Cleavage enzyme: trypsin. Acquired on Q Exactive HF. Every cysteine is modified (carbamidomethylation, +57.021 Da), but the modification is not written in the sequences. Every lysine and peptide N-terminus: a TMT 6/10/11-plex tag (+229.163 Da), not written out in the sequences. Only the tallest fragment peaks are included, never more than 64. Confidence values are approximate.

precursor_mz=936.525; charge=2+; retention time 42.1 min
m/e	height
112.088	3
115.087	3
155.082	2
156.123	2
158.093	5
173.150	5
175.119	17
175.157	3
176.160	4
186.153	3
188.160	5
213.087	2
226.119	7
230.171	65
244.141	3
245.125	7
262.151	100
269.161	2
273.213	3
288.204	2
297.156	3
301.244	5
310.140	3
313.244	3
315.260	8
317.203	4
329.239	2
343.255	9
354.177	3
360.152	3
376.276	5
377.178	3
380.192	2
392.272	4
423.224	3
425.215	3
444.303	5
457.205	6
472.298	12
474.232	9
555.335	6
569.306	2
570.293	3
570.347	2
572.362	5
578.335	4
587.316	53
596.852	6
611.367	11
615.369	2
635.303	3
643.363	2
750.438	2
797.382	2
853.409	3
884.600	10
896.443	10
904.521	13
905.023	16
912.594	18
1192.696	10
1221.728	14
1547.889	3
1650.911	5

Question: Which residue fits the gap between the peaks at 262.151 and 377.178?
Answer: Measured gap 115.027 versus residue mass 115.027: a match to aspartate (D).

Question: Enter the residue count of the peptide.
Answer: 12 residues.

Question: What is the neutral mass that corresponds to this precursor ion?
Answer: In daltons, 1871.035, from (m/z − 1.00728) × 2.

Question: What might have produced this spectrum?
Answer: LEM[Oxidation]KPPDIPDSR
Probability: 99%
Also possible: none in contention

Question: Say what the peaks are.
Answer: 112.088 = R-NH3 immonium; 158.093 = y1-NH3; 175.119 = y1; 213.087 = int PD; 230.171 = tag ion; 244.141 = y2-H2O; 245.125 = y2-NH3; 262.151 = y2; 310.140 = int PPD; 315.260 = a1; 343.255 = b1; 360.152 = y3-NH3; 377.178 = y3; 423.224 = int PPDI; 444.303 = a2; 457.205 = y4-NH3; 472.298 = b2; 474.232 = y4; 555.335 = b3-CH4SO; 569.306 = y5-H2O; 570.293 = y5-NH3; 587.316 = y5; 635.303 = int PPDIPD; 643.363 = b7++; 896.443 = y8; 904.521 = precursor-CH4SO++; 905.023 = precursor-CH4SO++ iso1; 912.594 = b4-CH4SO; 1221.728 = b7-CH4SO

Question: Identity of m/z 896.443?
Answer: Ion: y8. m/z: 896.443. Corresponds to the last 8 residues (PPDIPDSR), charge 1+.